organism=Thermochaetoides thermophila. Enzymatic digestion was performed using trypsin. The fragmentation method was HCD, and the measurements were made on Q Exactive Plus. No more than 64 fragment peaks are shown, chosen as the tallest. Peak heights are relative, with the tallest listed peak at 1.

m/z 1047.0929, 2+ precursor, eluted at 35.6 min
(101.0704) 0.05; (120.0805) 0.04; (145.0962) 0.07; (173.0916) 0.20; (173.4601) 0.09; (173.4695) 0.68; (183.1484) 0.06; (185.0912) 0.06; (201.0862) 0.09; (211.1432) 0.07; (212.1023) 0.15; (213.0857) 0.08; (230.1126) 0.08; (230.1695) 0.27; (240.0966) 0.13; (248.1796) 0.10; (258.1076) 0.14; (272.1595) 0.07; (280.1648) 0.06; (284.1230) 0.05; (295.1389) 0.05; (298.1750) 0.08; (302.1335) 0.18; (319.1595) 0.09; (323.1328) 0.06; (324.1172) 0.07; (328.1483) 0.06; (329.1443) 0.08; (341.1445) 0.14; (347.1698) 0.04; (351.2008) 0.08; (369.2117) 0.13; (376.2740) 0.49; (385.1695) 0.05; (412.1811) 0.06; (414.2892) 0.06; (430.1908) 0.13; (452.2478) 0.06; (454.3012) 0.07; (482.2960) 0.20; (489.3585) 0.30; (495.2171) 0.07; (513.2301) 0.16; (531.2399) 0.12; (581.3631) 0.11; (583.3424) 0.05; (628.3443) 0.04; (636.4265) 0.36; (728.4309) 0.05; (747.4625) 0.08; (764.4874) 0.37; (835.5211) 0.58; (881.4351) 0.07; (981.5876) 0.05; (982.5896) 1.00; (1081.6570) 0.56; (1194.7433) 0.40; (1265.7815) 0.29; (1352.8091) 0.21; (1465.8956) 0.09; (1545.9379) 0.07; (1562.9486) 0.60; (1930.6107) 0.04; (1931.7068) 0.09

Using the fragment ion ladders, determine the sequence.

Precursor m/z = 1047.0929, charge = 2+, neutral mass = 2092.171 Da.

y ions: C-terminus first, starting mass water plus a proton (19.018):
y1 376.2740: +357.2562 = K(+229.16)
y2 489.3585: +113.0845 = L/I
y3 636.4265: +147.0680 = F
y4 764.4874: +128.0609 = Q
y5 835.5211: +71.0337 = A
y6 982.5896: +147.0685 = F
y7 1081.6570: +99.0674 = V
y8 1194.7433: +113.0863 = L/I
y9 1265.7815: +71.0382 = A
y10 1352.8091: +87.0276 = S
y11 1465.8956: +113.0865 = L/I
y12 1562.9486: +97.0530 = P
What is left from the last y ion to MH+: 530.23 = a gap, not read here

Beginning at a proton (1.007), read the b ions from the N-terminus:
b2 173.0916: +172.0843 = perhaps A + T (order unknown)
b3 302.1335: +129.0419 = E
b4 430.1908: +128.0573 = Q
b5 531.2399: +101.0491 = T

Partial sequence: [172.0843 Da]EQTPLSALVFAQFLK[TMT6plex]. Leu and Ile weigh the same, so both are written L.

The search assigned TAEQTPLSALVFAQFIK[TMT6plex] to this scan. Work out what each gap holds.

Gap 172.0843 -> TA (172.085)
Total: 2092.177 Da calculated, 2092.171 Da from the precursor.

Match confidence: firm, 99%
Fragment ions: y6 at 982.5896, y12 at 1562.9486, y5 at 835.5211, y7 at 1081.6570, y1 at 376.2740, y8 at 1194.7433, y4 at 764.4874, y3 at 636.4265, y2 at 489.3585, y9 at 1265.7815, tag ion at 230.1695, y10 at 1352.8091, internal PLSAL at 482.2960, b2 at 173.0916, b3 at 302.1335, b5-18 at 513.2301, internal QT-18 at 212.1023, internal EQ at 258.1076, b4 at 430.1908, internal PLSA at 369.2117, internal EQ-18 at 240.0966, b5 at 531.2399, internal PLSALV at 581.3631, y11 at 1465.8956, internal AE at 201.0862, internal PLS at 298.1750, internal QT at 230.1126, y4-17 at 747.4625, internal AEQ at 329.1443, internal PL at 211.1432, a2 at 145.0962, b9-18 at 881.4351, internal LSA at 272.1595, internal PLS-18 at 280.1648, internal PL-28 at 183.1484, b4-18 at 412.1811, immonium Q at 101.0704, b3-18 at 284.1230, immonium F at 120.0805, internal FAQ at 347.1698